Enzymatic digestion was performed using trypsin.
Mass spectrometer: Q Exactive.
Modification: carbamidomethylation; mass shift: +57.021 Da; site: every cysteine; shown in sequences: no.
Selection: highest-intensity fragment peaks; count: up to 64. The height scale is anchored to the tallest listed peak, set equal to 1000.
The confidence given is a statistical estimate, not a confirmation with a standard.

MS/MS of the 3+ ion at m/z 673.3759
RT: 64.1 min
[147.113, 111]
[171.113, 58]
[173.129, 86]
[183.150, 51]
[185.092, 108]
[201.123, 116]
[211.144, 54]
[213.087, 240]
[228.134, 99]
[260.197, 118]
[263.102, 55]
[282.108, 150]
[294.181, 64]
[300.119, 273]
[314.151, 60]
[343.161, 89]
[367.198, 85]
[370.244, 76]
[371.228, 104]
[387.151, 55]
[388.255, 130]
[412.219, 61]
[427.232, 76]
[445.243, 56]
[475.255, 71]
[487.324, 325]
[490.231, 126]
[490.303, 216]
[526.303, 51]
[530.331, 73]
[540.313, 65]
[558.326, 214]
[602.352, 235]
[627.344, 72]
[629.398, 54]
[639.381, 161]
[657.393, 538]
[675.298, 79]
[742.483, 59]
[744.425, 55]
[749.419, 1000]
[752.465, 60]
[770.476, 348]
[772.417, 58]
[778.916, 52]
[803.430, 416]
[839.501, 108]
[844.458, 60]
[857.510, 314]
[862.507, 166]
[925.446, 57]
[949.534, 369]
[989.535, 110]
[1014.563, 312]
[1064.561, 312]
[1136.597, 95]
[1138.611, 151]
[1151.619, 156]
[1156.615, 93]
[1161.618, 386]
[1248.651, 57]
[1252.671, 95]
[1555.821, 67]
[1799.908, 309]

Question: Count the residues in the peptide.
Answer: A total of 18 residues.

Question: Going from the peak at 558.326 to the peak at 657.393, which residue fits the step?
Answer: Difference 99.067, in line with valine (V) (residue mass 99.068).

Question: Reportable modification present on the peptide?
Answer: No, none.

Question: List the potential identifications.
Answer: KTQSIVISPDSIFDVQIK
Reliability: 0.99

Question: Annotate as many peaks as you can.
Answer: 749.419 = y6+ | 657.393 = b6+ | 1161.618 = y10+ | 949.534 = y8+ | 770.476 = b7+ | 487.324 = y4+ | 857.510 = b8+ | 1064.561 = y9+ | 300.119 = int. SPD | 213.087 = int. PD | 602.352 = y5+ | 558.326 = b5+ | 862.507 = y7+ | 639.381 = b6-H2O+ | 1138.611 = b11-H2O+ | 282.108 = int. SPD-H2O | 388.255 = y3+ | 490.231 = int. FDVQ | 260.197 = y2+ | 201.123 = int. SI | 147.113 = y1+ | 839.501 = b8-H2O+ | 185.092 = int. SP | 371.228 = y3-NH3+ | 228.134 = int. VQ | 1252.671 = b12-NH3+ | 1156.615 = b11+ | 343.161 = int. DVQ | 173.129 = int. SI-CO | 675.298 = int. PDSIFD | 427.232 = b4-H2O+ | 370.244 = y3-H2O+ | 530.331 = a5+ | 475.255 = int. IFDV | 540.313 = b5-H2O+ | 752.465 = b7-H2O+ | 742.483 = a7+ | 1248.651 = y11+ | 445.243 = b4+ | 387.151 = int. SPDS | 263.102 = int. FD | 629.398 = a6+

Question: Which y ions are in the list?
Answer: y1, y2, y3, y4, y5, y6, y7, y8, y9, y10 and y11.

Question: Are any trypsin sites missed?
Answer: 1 found, after K1.

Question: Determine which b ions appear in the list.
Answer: b4, b5, b6, b7, b8 and b11.

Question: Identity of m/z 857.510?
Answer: m/z 857.510 is labelled b8+, which refers to the first 8 residues (KTQSIVIS), charge 1+.